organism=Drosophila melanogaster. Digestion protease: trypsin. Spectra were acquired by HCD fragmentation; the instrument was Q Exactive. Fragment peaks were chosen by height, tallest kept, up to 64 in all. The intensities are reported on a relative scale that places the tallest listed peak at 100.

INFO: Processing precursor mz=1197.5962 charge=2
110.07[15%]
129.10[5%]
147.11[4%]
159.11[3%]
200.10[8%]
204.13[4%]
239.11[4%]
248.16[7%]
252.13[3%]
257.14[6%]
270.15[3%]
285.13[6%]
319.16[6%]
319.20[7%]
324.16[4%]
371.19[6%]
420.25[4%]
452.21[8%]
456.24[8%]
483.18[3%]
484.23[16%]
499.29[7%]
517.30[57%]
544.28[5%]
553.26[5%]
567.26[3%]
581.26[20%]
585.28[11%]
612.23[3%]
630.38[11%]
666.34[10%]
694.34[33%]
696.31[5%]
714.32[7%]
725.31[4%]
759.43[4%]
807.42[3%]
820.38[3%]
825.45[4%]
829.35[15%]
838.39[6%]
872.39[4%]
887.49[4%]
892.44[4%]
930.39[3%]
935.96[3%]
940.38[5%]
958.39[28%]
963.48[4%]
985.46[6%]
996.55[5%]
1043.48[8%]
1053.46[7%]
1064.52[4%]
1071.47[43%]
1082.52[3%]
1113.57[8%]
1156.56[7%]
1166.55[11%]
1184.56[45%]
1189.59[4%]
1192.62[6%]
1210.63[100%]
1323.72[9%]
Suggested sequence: AQFHTEDELLPPEQELPTATK - 99%
Modifications: none
Calculated mass: 2393.1751 Da
Precursor mass error: +1.2 ppm
Matched intensity: 86%
Bond coverage: 17 of 20
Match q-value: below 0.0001
Order not shown by the fragments: A1-Q2, F3-H4, P12-E13
Annotated peaks:
110.07: imm(H)
129.10: y1-H2O
147.11: y1
200.10: b2
239.11: int(HT)
248.16: y2
252.13: int(PTA-H2O)
257.14: int(FH-CO)
270.15: int(PTA)
285.13: int(FH)
319.20: y3
324.16: int(PPE)
371.19: int(QEL)
420.25: y4
452.21: int(PPEQ)
456.24: a4
483.18: int(HTED)
484.23: b4
499.29: y5-H2O
517.30: y5
581.26: int(PPEQE)
585.28: b5
630.38: y6
694.34: int(PPEQEL)
696.31: b6-H2O
714.32: b6
759.43: y7
829.35: b7
887.49: y8
930.39: a8
940.38: b8-H2O
958.39: b8
1043.48: a9
1053.46: b9-H2O
1071.47: b9
1113.57: y10
1156.56: a10
1166.55: b10-H2O
1184.56: b10
1192.62: y11-H2O
1210.63: y11
1323.72: y12